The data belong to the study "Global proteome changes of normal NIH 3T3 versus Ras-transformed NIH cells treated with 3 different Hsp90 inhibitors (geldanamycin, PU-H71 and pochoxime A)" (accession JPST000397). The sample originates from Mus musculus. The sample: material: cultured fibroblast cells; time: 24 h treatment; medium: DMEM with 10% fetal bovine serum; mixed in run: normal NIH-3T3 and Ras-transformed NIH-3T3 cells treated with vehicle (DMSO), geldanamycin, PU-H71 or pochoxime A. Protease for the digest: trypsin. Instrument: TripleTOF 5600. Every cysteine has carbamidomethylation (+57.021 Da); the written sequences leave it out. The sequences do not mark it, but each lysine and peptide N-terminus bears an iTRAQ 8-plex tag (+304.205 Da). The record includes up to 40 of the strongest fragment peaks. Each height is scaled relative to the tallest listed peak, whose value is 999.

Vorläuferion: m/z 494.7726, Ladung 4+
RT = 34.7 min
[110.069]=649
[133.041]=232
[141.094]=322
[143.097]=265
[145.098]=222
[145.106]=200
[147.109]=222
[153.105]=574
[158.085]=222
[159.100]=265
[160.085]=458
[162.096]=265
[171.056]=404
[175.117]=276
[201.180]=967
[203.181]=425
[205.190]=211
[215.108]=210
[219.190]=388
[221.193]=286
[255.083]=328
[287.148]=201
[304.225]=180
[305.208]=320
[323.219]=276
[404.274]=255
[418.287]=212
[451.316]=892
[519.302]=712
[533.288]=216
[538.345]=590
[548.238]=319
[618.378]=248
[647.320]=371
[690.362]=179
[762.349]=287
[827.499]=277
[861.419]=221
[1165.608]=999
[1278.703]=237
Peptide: VDVFREDLCSK
Assignment confidence: 0.99
Mods: only the fixed ones
Chemical formula: C72[13C]14H142N22[15N]2O26S
Calculated mass: 1975.0658 Da
Error: -2.3 ppm
Matched intensity: 31%
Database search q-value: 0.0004
From protein: Proteasome activator complex subunit 1 (Psme1, P97371)
Location: 14-24
Organism: Mus musculus
Neutral mass: 1975.061 Da
Labelled peaks: y1 451.316 | y2 538.345 | b1 404.274 | b2 519.302 | b3 618.378 | b7 1165.608 | b8 1278.703 | immonium C(cam) 133.041 | cleaved tag 305.208